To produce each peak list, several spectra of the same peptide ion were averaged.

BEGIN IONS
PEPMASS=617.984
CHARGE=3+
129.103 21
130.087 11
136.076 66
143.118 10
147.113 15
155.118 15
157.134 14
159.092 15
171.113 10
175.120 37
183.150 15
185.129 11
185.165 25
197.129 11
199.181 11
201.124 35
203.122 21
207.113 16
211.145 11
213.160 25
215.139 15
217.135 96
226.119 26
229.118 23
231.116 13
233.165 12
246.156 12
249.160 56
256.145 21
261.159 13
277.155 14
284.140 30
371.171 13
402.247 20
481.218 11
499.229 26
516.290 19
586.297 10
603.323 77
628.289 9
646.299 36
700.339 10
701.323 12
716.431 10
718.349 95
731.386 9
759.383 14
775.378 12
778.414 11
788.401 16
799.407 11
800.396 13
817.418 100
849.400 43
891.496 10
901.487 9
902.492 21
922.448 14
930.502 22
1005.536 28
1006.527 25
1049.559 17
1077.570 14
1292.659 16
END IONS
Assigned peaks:
- 136.076: Y immonium
- 143.118: internal VA-CO
- 159.092: W immonium
- 171.113: internal VA
- 175.120: y1
- 185.165: internal IV-CO
- 213.160: internal IV
- 233.165: internal FI-CO
- 246.156: y2
- 249.160: a2
- 256.145: internal PW-CO
- 261.159: internal FI
- 277.155: b2
- 284.140: internal PW
- 371.171: internal PWS
- 402.247: y4
- 499.229: internal PWSQ
- 516.290: y5
- 586.297: y6-NH3
- 603.323: y6
- 646.299: internal PWSQF
- 700.339: y7-H2O
- 701.323: y7-NH3
- 718.349: y7
- 759.383: internal PWSQFI
- 775.378: b6
- 788.401: y14++
- 799.407: y8-H2O
- 800.396: y8-NH3
- 817.418: y8
- 922.448: b7
- 930.502: y9
- 1077.570: y10
- 1292.659: y12
Match: LYPWSQFIVDSNGVAR (confidence 0.99)
Theoretical neutral mass: 1850.9315 Da
Intensity explained: 61%

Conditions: Sample organism: Escherichia coli. The fragments were produced by HCD.